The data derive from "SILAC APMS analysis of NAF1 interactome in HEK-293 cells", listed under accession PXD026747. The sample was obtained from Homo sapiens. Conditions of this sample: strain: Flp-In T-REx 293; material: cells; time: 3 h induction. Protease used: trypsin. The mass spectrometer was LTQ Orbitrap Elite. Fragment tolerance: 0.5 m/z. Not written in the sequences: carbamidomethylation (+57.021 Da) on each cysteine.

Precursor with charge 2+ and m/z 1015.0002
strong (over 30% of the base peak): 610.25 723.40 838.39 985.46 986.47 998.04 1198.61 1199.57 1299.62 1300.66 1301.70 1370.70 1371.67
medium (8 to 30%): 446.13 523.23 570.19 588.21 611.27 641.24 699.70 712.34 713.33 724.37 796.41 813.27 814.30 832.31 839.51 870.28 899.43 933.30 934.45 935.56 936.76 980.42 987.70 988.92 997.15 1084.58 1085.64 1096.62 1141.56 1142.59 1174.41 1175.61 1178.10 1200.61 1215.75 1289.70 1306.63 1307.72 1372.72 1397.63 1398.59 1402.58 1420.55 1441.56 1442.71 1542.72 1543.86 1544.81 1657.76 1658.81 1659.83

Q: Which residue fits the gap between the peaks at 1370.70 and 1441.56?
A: Peak-to-peak difference 70.86; matches alanine (A), residue mass 71.04.

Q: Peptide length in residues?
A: Number of residues: 21.

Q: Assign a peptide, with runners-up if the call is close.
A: GTGGVDTAATGGVFDISNLDR(+6)
Est. probability: 0.99

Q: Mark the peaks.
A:
523.23  y4
570.19  b7-H2O
588.21  b7
610.25  y5
611.27  y5 M+1
641.24  b8-H2O
712.34  b9-H2O or y14-H2O²⁺
723.40  y6
724.37  y6 M+1
813.27  b10-H2O
838.39  y7
985.46  y8
986.47  y20²⁺
1084.58  y9
1141.56  y10
1198.61  y11
1299.62  y12
1306.63  b15
1370.70  y13
1441.56  y14
1542.72  y15
1657.76  y16

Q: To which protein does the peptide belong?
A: Creatine kinase U-type, mitochondrial (CKMT1A, P12532), residues 354 to 374.

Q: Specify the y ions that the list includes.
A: y4, y5, y6, y7, y8, y9, y10, y11, y12, y13, y14, y15, y16 and y20.

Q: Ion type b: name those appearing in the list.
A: b7 and b15.